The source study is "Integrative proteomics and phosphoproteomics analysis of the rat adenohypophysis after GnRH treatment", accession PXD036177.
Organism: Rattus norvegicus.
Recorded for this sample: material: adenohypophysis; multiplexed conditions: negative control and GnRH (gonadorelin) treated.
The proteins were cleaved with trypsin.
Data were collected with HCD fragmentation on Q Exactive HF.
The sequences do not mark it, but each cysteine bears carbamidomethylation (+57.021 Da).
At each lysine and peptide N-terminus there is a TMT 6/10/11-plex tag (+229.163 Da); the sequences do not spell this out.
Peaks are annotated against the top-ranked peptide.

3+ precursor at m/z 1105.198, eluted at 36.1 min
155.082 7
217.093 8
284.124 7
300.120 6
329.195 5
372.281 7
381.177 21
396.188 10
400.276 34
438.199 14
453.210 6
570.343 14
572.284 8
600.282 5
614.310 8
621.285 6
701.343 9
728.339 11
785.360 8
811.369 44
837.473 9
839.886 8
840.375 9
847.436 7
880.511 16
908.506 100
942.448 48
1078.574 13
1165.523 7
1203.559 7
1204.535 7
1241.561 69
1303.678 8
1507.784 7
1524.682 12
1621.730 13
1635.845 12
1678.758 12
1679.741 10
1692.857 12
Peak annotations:
int. GP	155.082
int. PGE	284.124
int. GEP[Oxidation]	300.120
y(3)+	329.195
a(2)+	372.281
int. P[Oxidation]GPP[Oxidation]	381.177
int. P[Oxidation]GPQ	396.188
b(2)+	400.276
int. P[Oxidation]GPP[Oxidation]G	438.199
int. P[Oxidation]GPQG	453.210
b(4)+	570.343
int. P[Oxidation]GPQGF	600.282
y(6)+	614.310
y(13)++	621.285
y(7)+	701.343
y(17)++	811.369
b(7)+	837.473
y(18)++	839.886
a(8)+	880.511
b(8)+	908.506
y(10)+	942.448
b(10)+	1078.574
y(25)++	1203.559
y(13)+	1241.561
b(12)+	1303.678
b(14)+	1507.784
y(16)+	1524.682
y(17)+	1621.730
b(15)+	1635.845
y(18)+	1678.758
b(16)+	1692.857
Proposed peptide: GLP[Oxidation]GPP[Oxidation]GAP[Oxidation]GPQGFQGPPGEP[Oxidation]GEP[Oxidation]GASGPMGPR (prob. 0.35); something unlisted (prob. 0.65)